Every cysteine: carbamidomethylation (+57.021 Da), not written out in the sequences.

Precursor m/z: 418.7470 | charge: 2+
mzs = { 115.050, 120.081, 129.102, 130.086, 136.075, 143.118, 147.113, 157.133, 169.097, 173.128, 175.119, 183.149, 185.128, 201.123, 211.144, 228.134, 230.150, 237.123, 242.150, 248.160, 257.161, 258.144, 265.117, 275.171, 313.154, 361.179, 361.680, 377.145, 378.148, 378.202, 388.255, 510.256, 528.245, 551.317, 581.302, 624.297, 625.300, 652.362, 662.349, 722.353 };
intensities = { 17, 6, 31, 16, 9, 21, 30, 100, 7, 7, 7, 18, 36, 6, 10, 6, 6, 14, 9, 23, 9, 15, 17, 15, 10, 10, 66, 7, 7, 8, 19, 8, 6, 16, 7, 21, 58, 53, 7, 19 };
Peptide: ALTYLQK 0.99
Elemental formula: C39H65N9O11; Precursor mass error: -1.1 ppm; Bond coverage: 5 of 6; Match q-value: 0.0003; Neutral mass: 835.479 Da
Ion assignments:
129.10 → y1-18
130.09 → y1-17
136.08 → Imm-Y
147.11 → y1
157.13 → a2
185.13 → b2
237.12 → internal TY-28
242.15 → internal LQ
257.16 → y2-18
258.14 → y2-17
265.12 → internal TY
275.17 → y2
378.20 → internal LTY
388.26 → y3
551.32 → y4
652.36 → y5

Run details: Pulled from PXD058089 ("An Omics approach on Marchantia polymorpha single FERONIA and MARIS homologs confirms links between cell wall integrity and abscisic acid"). Biological source: Marchantia polymorpha. Experimental condition: run type: fraction series; material: thallus with rhizoids; pooled conditions: Tak-1, Tak-2, Mpfer-1, Mpmri-1; extract: strong cation exchange fractionation; fraction: SCX fraction 6. The peptides come from proteins digested with trypsin. Peptides were fragmented with HCD and the spectra were recorded on Q Exactive Plus.